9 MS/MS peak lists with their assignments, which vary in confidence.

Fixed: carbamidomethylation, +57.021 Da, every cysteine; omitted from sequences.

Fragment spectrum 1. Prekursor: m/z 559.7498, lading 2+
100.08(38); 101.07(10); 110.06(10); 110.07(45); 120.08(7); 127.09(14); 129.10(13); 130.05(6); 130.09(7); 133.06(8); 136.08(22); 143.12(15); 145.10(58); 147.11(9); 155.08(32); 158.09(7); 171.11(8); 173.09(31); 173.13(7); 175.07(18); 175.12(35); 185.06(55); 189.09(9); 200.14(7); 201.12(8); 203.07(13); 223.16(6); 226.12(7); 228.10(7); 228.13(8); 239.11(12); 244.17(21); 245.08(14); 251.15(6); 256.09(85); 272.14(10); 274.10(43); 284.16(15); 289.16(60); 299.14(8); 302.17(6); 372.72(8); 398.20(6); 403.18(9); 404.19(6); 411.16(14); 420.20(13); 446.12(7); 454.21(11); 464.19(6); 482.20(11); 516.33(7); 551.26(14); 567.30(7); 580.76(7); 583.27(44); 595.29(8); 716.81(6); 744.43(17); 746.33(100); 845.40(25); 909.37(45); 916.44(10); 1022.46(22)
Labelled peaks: -
Best match: no reliable match

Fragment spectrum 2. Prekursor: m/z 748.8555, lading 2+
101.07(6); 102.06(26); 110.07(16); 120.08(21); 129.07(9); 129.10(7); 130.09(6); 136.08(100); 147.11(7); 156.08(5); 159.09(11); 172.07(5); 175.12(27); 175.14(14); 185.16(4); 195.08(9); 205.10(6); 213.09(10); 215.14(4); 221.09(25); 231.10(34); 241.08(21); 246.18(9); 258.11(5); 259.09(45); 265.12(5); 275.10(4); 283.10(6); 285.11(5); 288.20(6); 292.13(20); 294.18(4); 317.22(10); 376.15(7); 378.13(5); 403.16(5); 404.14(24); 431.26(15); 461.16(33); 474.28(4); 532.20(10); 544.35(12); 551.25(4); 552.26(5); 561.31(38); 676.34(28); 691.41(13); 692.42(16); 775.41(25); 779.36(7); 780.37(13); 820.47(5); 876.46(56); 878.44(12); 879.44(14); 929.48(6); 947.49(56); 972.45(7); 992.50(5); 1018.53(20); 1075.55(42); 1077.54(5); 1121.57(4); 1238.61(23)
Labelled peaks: -
Best match: no reliable match

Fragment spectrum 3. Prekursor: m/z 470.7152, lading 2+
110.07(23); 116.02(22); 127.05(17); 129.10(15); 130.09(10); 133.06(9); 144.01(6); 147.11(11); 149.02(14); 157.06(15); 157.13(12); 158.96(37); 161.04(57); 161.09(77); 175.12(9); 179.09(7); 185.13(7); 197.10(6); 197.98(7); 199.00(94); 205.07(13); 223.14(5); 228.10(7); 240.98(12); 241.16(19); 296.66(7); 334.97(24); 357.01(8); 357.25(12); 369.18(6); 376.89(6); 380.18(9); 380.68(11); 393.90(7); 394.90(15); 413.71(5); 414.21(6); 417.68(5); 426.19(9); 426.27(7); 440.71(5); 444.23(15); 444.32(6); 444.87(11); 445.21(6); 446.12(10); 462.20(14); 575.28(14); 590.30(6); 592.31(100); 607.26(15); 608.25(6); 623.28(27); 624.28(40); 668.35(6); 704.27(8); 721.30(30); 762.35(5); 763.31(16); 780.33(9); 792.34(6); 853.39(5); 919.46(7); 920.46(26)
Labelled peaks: -
Best match: not identified

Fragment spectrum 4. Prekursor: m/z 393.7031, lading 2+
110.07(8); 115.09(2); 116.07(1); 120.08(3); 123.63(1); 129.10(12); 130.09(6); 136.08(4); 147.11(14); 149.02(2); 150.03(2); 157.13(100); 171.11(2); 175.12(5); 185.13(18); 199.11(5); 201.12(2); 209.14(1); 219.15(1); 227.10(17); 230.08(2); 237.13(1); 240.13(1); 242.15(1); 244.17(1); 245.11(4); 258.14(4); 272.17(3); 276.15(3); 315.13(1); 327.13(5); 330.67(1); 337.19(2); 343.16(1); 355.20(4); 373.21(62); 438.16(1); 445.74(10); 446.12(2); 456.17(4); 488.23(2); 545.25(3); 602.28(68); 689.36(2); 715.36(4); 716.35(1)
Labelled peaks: y1 +K 147.11 | y2 +P 244.17 | y3 +E 373.21 | y4 +D 488.23 | y5 +G 545.25 | b2 +K(+42.01)A 242.15 | y1-H2O 129.10 | y1-NH3 130.09 | y3-H2O 355.20
Best match: K(+42.01)AGDEPK
Reliability: probable, 90%
Alternative assignments: (+42.01)-KAGDEPK - outside chance, 10%
Same sequence; the site is what is uncertain.
Formula: C33H55N9O13
Calculated monoisotopic mass: 785.3919 Da

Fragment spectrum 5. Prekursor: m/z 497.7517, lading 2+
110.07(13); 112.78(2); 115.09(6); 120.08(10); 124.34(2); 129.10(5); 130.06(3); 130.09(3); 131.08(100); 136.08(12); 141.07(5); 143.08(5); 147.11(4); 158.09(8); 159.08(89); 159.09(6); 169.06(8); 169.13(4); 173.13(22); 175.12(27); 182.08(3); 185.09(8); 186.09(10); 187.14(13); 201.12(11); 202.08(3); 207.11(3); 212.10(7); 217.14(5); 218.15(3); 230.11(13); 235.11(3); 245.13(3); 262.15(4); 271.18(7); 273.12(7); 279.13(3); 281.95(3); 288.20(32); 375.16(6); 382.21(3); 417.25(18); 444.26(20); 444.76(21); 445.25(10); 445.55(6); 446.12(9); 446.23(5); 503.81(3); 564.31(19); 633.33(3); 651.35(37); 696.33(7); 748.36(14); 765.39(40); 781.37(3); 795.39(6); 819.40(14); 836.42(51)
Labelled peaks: y1 +R 175.12 | y2 +I 288.20 | y3 +E 417.25 | y4 +F 564.31 | y5 +S 651.35 | y1-NH3 158.09 | y2-NH3 271.18 | immonium F 120.08
Best match: DGK(+42.01)SFEIR isolated at M+1
Reliability: probable, 95%
Alternative assignments: nothing close
Formula: C43H68N12O15
Calculated monoisotopic mass: 992.4927 Da

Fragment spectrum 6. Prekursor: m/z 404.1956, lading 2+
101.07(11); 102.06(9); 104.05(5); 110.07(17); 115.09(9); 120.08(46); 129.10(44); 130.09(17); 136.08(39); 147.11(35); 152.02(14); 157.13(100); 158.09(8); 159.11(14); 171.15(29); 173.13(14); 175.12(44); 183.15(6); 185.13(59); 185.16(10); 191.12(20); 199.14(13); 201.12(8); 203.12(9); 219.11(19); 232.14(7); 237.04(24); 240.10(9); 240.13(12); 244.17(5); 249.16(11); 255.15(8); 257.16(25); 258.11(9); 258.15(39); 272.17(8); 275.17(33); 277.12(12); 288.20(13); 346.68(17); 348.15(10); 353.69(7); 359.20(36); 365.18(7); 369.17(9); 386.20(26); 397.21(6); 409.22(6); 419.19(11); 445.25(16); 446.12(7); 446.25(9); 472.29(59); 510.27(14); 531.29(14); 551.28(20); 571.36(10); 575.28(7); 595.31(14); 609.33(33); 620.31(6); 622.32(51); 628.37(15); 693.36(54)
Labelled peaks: -
Best match: not identified

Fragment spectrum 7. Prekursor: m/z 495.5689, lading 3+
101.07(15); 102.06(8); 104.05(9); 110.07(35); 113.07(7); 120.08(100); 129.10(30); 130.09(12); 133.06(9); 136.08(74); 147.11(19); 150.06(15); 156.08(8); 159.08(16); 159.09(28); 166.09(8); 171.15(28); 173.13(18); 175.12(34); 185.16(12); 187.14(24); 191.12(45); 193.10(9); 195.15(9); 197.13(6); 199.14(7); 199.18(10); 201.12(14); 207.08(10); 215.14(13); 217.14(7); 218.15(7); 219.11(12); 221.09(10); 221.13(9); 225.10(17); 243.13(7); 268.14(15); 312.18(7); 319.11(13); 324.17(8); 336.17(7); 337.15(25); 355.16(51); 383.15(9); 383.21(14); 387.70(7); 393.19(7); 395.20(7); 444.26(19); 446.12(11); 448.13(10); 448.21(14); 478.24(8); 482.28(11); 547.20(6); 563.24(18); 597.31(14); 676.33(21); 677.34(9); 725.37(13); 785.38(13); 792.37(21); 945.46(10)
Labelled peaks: -
Best match: no reliable match

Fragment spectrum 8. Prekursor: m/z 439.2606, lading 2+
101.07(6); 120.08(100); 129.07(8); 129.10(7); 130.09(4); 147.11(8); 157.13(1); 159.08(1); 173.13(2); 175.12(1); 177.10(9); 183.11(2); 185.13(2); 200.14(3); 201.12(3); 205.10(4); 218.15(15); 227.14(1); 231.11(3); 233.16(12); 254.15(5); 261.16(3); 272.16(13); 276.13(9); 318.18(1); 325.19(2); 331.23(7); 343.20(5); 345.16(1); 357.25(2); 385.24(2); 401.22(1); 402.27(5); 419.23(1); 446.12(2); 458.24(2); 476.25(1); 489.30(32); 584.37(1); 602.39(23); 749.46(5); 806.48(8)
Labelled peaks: -
Best match: no confident match

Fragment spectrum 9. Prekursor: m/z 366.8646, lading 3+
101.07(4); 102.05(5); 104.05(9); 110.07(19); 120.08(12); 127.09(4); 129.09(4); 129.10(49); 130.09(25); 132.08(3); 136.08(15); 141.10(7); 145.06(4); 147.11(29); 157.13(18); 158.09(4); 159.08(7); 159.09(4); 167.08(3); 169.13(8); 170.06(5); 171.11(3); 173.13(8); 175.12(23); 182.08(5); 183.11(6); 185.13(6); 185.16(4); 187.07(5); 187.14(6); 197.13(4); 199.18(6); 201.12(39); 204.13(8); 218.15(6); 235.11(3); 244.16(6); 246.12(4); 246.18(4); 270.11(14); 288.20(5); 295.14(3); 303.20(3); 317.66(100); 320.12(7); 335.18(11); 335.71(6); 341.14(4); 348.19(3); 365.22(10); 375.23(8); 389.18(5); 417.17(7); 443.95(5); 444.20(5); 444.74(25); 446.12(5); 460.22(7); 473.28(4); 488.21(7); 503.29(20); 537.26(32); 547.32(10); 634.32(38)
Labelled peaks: y1 +K 147.11 | y3 +LD 375.23 | b2 +VT 201.12 | b3 +F 348.19 | y1-H2O 129.10 | y1-NH3 130.09 | b2-H2O 183.11 | a2 173.13 | immonium M 104.05 | immonium F 120.08
Best match: VTFNM(+15.99)LLDK isolated at M+2
Reliability: probable, 95%
Alternative assignments: nothing close
Formula: C49H81N11O15S
Calculated monoisotopic mass: 1095.5634 Da

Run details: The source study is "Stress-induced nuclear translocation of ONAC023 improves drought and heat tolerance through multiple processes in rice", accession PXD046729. The analysed material came from Oryza sativa. Analysis was carried out on LTQ Orbitrap Velos.